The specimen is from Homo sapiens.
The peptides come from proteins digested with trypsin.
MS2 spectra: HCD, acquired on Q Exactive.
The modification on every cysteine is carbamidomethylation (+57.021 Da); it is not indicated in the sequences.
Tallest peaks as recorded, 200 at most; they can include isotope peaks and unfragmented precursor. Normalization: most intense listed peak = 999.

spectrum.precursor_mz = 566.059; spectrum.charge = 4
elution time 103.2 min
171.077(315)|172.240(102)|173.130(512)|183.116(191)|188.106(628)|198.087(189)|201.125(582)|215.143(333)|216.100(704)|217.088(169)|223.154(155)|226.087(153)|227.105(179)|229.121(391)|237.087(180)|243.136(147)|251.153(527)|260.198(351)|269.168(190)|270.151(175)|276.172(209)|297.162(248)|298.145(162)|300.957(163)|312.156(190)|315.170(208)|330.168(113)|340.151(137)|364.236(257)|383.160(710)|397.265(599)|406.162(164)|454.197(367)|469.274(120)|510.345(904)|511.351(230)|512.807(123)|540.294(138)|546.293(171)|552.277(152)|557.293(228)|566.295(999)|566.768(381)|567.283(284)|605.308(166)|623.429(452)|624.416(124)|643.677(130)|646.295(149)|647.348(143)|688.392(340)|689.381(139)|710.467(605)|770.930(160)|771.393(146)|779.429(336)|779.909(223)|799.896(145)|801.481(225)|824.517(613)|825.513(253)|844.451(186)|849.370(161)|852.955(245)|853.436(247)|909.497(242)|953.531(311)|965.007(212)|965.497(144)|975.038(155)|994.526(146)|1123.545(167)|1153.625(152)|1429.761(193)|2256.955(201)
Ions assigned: y4 at 510.35, b2 at 216.10, a2 at 188.11, y7 at 824.52, y6 at 710.47, y3 at 397.27, y5 at 623.43, y2 at 260.20, y13++ at 779.43, y8 at 953.53, int. LLH at 364.24, y7 iso1 at 825.51, b3-H2O at 297.16, y14++ at 852.96, y15++ at 909.50, y4 iso1 at 511.35, b5 at 557.29, y16-H2O++ at 965.01, b3 at 315.17, y12 at 1429.76, int. TVE-H2O at 312.16, b2-H2O at 198.09, y14-NH3++ at 844.45, int. FEE at 406.16, b3-NH3 at 298.15, y10 at 1153.63, y16-NH3++ at 965.50, y9++ at 512.81, int. TVE at 330.17
Match: NTVEIFKFEEAENSLLHLK [confident]
Modifications: none
Elemental formula: C103H161N25O32
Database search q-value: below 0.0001
Organism: Homo sapiens
Neutral mass: 2260.207 Da
Residues whose order the peaks leave open: N1-T2, F8-E9, L18-K19